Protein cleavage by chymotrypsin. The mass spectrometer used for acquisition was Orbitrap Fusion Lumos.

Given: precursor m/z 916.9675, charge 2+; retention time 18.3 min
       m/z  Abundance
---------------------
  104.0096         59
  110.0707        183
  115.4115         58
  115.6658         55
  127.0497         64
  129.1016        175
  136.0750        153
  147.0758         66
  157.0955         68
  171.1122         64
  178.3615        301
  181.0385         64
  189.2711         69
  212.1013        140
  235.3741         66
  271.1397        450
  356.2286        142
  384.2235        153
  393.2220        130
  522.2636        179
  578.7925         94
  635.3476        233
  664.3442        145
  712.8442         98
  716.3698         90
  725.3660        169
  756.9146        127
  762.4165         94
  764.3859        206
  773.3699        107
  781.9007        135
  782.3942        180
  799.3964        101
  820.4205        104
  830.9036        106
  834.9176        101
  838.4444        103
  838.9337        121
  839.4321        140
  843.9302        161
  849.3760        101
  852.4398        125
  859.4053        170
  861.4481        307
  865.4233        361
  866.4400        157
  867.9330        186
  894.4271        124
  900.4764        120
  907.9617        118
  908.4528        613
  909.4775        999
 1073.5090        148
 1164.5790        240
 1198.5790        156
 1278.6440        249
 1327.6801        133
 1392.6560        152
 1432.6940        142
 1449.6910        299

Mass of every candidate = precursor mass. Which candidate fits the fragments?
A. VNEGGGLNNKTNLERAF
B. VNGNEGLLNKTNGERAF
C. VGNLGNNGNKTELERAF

C, VGNLGNNGNKTELERAF. Counting the matched b and y ions gives 4 for A, 4 for B and 14 for C.

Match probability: 99%
Fragment matches:
908.45  parent-NH3^2
271.14  b3
1449.69  y13
1278.64  y11
1164.58  y10
635.35  y5
764.39  y6
522.26  y4
129.10  a2
725.37  y13^2
1198.58  b12
384.22  b4
356.23  a4
1432.69  y13-NH3
839.43  y15^2 isotope
781.90  y14^2
393.22  y3
838.93  y15^2
907.96  parent-H2O^2
157.10  b2